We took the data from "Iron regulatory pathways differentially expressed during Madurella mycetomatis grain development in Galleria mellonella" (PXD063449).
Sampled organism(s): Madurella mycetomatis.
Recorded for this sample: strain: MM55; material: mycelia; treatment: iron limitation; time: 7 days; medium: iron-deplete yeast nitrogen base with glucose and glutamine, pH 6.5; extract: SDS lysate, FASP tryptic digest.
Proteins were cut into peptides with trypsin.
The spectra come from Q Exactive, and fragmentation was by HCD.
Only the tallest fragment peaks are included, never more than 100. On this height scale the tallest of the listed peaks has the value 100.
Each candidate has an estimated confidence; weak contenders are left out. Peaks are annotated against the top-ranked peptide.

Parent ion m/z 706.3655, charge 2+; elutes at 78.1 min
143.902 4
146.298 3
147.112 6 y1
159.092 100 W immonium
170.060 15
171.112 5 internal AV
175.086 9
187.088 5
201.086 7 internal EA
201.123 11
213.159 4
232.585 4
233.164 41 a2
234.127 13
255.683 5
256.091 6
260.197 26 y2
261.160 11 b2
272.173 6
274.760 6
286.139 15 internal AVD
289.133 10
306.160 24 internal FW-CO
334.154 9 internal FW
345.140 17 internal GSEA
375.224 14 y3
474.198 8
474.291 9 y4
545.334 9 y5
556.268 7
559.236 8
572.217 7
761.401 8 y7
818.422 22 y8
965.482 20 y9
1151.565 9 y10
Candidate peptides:
  LFWFGSEAVDLK, 0.99
Mods: none
Calculated mass: 1410.7184 Da
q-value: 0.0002
Protein: PH domain-containing protein (MMYC01_201782, A0A175VVQ1)
Species: Madurella mycetomatis
Observed mass: 1410.716 Da